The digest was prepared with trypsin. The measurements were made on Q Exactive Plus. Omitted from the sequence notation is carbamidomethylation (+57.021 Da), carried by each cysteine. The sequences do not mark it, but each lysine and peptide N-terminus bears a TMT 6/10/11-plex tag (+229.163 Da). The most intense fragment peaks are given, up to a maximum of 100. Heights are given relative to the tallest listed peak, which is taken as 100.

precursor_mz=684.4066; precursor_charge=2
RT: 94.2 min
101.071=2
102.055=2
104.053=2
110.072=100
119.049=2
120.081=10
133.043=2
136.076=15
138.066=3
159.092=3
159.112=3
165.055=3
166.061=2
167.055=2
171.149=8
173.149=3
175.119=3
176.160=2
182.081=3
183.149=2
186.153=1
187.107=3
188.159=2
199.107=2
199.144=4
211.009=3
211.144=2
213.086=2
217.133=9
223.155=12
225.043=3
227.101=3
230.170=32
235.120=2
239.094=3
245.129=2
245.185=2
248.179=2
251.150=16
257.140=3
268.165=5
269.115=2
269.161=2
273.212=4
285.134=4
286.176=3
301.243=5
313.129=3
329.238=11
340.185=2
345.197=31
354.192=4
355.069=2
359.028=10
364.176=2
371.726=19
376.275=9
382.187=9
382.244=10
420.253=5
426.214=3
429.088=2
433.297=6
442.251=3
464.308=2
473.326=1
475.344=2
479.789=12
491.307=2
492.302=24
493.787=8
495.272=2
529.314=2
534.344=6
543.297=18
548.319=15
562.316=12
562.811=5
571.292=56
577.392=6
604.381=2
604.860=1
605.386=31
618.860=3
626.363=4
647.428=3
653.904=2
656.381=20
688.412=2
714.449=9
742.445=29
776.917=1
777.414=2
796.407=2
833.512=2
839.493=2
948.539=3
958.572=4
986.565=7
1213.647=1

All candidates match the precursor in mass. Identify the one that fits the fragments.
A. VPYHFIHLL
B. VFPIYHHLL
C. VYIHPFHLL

Choose C, VYIHPFHLL.

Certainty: 0.99
Peak assignments: imm(H) = 110.072; tag ion = 230.170; b3 = 605.386; b4 = 742.445; b2 = 492.302; b4++ = 371.726; IH internal = 251.150; imm(Y) = 136.076; IH-CO internal = 223.155; b7++ = 562.316; b1 = 329.238; y3 = 382.244; imm(F) = 120.081; HPF internal = 382.187; PF-CO internal = 217.133; a4 = 714.449; b6++ = 493.787; b6 = 986.565; a3 = 577.392; a1 = 301.243; b5++ = 420.253; y5 = 626.363; FH internal = 285.134; a6 = 958.572; b8++ = 618.860; FH-CO internal = 257.140; HP internal = 235.120; IHPF internal = 495.272; PF internal = 245.129; b5 = 839.493; y2 = 245.185; a2 = 464.308; y4 = 529.314